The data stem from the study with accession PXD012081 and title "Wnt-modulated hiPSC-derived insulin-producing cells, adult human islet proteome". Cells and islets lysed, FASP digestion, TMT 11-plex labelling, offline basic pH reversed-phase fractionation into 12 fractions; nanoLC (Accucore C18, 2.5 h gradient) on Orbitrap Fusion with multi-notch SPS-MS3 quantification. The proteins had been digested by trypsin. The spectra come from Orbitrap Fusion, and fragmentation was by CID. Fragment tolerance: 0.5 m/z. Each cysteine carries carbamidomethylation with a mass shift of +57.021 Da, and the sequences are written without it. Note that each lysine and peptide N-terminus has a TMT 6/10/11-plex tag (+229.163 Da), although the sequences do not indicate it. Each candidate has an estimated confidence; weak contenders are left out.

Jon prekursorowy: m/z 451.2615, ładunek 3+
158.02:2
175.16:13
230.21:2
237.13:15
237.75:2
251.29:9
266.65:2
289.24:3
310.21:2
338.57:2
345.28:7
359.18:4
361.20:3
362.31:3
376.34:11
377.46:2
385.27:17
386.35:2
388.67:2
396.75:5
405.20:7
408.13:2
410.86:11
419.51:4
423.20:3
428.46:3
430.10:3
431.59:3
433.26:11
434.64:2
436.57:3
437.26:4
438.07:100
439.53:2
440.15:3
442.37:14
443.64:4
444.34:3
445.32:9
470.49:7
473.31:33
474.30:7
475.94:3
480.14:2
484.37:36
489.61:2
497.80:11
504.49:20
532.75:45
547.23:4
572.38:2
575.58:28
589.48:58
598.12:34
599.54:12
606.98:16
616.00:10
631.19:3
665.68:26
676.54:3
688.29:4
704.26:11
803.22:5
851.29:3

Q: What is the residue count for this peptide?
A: The peptide is 9 residues long.

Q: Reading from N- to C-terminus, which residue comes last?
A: Arginine, written R.

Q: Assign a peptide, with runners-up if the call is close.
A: DRYGVFPLR
Certainty: 0.99

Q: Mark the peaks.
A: 175.16: y(1) +R, 385.27: y(3) +PL, 504.49: y(8)^2, 345.28: b(1) +D, 251.29: b(2)^2 +R, 361.20: b(4)^2 +YG, 410.86: b(5)^2 +V, 484.37: b(6)^2 +F, 532.75: b(7)^2 +P, 589.48: b(8)^2 +L, 473.31: a(2), 445.32: p-18^3, 386.35: y(3) M+1

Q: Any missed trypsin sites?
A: 1, after R2.

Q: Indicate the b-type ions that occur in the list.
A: b1, b2, b4, b5, b6, b7 and b8.

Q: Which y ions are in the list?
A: y1, y3 and y8.